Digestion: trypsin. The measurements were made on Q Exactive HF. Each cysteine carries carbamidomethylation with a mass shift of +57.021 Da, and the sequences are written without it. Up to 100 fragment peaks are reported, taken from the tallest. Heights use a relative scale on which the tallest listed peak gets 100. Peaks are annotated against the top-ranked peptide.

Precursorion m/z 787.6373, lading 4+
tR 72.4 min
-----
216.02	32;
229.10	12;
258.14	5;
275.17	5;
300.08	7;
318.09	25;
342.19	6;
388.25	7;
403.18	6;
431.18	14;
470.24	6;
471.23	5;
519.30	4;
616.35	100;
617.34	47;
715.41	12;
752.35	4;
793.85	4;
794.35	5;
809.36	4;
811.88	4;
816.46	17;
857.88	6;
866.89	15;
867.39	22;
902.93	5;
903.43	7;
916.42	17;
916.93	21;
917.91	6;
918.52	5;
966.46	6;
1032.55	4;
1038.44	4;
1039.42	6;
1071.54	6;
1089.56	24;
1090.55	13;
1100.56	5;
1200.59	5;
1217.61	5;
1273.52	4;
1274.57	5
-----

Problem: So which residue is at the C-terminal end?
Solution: Lysine, written K.

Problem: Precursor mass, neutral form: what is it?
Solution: By the relation M = (m/z − 1.00728) × 4, M is 3146.520 Da.

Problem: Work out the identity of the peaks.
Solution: y(2) at 275.17, y(3) at 388.25, y(4) at 519.30, y(5) at 616.35, y(6) at 715.41, y(7) at 816.46, y(9) at 1032.55, y(10) at 1089.56, y(11) at 1217.61, b(3) at 318.09, b(4) at 431.18, b(7) at 809.36, b(9) at 1038.44, b(14)^2 at 752.35, b(16)^2 at 866.89, b(17)^2 at 916.42, y(2)-17 at 258.14, y(10)-18 at 1071.54, y(11)-17 at 1200.59, b(3)-18 at 300.08, b(15)-18^2 at 793.85, b(15)-17^2 at 794.35, b(16)-18^2 at 857.88, a(4) at 403.18, int PM at 229.10, int PML at 342.19, int PMLQ at 470.24, b(16)^2 M+1 at 867.39, b(17)^2 M+1 at 916.93

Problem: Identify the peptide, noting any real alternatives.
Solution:
1) DSDIKSYNDIAGHSTQVVQGN(deam)TTVPMLQK	high

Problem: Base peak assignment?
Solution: The peak at m/z 616.35 is assigned to y(5), which represents the last 5 residues (PMLQK), charge 1+.